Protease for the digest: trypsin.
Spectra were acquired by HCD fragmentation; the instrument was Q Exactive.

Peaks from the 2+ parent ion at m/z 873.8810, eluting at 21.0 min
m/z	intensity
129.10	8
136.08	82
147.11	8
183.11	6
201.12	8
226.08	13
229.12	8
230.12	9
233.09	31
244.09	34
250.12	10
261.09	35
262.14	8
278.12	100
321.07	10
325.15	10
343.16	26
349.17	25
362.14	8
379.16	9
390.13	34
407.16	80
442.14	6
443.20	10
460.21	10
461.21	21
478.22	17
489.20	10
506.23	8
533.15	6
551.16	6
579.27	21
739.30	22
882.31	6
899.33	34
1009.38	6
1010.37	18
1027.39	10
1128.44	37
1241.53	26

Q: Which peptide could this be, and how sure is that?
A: YNEVLTQC[Carbamidomethyl]C[Carbamidomethyl]TESDK (prob. 0.99)

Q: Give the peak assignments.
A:
278.12,b2
136.08,imm Y
407.16,b3
1128.44,y9
261.09,b2-NH3
899.33,y7
390.13,b3-NH3
244.09,internal-NE
343.16,internal-NEV
1241.53,y10
349.17,y3
739.30,y6
579.27,y5
1010.37,y8-NH3
478.22,y4
226.08,internal-NE-H2O
321.07,internal-C[Carbamidomethyl]C[Carbamidomethyl]
460.21,y4-H2O
250.12,a2
1027.39,y8
489.20,b4-NH3
325.15,internal-NEV-H2O
379.16,a3
230.12,internal-TQ
201.12,internal-EV-CO
262.14,y2
147.11,y1
506.23,b4
229.12,internal-EV
129.10,y1-H2O
1009.38,y8-H2O
551.16,internal-C[Carbamidomethyl]C[Carbamidomethyl]TE
882.31,y7-NH3

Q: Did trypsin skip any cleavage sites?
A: There are none.

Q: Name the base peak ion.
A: m/z 278.12 corresponds to b2, i.e. the first 2 residues (YN), charge 1+.

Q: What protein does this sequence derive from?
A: Albumin (Alb, P02770, Rattus norvegicus), residues 185 to 198.